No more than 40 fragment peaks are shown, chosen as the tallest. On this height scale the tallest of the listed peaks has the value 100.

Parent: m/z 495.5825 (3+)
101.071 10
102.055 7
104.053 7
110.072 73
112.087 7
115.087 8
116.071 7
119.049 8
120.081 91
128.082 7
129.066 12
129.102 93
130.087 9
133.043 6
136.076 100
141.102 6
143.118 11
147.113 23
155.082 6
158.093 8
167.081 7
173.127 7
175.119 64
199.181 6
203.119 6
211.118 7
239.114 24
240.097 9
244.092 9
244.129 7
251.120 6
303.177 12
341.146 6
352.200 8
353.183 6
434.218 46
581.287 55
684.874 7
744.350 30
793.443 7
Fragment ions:
175.119  y1+
303.177  y2+
434.218  y3+
581.287  y4+
744.350  y5+
158.093  y1-NH3+
239.114  b2-H2O+
240.097  b2-NH3+
352.200  b3-H2O+
353.183  b3-NH3+
101.071  a1+
244.092  DQ internal
244.129  KD internal
104.053  imm(M)
112.087  imm(R-NH3)
120.081  imm(F)
136.076  imm(Y)
Peptide: QQLKDQYFMQR (0.99)
Mods: none
Chemical formula: C65H101N19O19S
Error: +1.0 ppm
Cleavages seen: 5 of 10
Source protein: STE20-like serine/threonine-protein kinase (SLK, Q9H2G2)
Taxon: Homo sapiens
Neutral mass: 1483.726 Da

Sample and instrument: The sample was prepared from Homo sapiens. The sample: strain: HUVEC (primary human umbilical vein endothelial cells); material: endothelial cells; extract: cytoplasmic protein fraction; treatment: untreated control; method: Q Exactive, data-dependent acquisition, label-free. Peptides were generated by digestion with trypsin. Fragmentation technique: HCD.